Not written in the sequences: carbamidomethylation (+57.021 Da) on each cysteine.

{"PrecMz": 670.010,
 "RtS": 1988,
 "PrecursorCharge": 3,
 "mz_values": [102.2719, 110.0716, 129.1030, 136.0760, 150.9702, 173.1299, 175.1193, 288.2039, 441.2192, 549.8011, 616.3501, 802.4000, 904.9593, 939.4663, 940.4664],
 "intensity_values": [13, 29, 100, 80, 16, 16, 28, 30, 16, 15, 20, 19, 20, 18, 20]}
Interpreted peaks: H immonium (110.0716) | y1 (175.1193) | y2 (288.2039) | y5 (616.3501) | y7 (802.4000) | y15(2+) (904.9593) | y8 (939.4663) | y16(2+) (940.4664)
Top hit: KAEELIQQEHADQAEIR, probability 90%
Calculated monoisotopic mass: 2007.0021 Da; Intensity explained: 42%; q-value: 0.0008; Source protein: Interferon-induced protein with tetratricopeptide repeats 2 (IFIT2, P09913)

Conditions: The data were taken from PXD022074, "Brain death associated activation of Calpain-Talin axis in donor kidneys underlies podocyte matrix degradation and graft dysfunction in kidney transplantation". Derived from Homo sapiens. The sample: run type: fraction series; material: kidney cortex biopsy, pooled; fraction: gel slice 13. Protease used: trypsin. The instrument was Q Exactive HF.